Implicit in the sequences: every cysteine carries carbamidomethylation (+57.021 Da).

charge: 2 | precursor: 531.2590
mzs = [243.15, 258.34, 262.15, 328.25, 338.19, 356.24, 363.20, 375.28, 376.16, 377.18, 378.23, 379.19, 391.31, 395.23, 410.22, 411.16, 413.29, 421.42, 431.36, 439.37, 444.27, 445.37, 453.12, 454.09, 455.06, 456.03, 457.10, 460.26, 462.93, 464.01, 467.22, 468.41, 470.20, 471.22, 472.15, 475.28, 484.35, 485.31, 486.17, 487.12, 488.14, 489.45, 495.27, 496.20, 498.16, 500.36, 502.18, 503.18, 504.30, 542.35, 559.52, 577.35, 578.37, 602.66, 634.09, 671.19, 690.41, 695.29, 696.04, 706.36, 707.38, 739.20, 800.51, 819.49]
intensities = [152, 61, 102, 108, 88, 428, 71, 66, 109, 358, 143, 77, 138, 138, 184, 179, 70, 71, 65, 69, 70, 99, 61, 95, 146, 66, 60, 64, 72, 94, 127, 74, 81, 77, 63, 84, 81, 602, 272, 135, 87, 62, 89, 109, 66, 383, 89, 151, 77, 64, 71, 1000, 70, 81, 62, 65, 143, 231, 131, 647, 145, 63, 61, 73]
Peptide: EILEGESER
Assignment confidence: 0.99
Modifications: none; Molecular formula: C43H72N12O19; Monoisotopic mass: 1060.5037 Da; Error: -0.2 ppm; Share of listed intensity explained: 42%; Bonds covered: 5 of 8; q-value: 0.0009; Source protein: Uncharacterized protein (TCDM_07133, V5BF74); Position in protein: 1757-1765; Organism: Trypanosoma cruzi; Order not shown by the fragments: E1-I2, S7-R9
Peak identities:
- 243.15: b2
- 328.25: a3
- 338.19: b3-18
- 356.24: b3
- 391.31: y3
- 410.22: y7^2
- 467.22: b4-18 or y8^2
- 485.31: b4
- 542.35: b5
- 577.35: y5
- 578.37: y5 M+1
- 706.36: y6
- 707.38: y6 M+1
- 819.49: y7

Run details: Taxonomy: Trypanosoma cruzi Dm28c. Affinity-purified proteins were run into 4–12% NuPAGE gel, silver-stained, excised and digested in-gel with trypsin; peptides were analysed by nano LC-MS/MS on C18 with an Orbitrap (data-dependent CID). Conditions of this sample: strain: Dm28c; genotype: wild type. Proteins were subjected to digestion with trypsin. These spectra were measured on LTQ Orbitrap XL ETD. Fragments were measured at unit resolution, so match them within 0.5 m/z.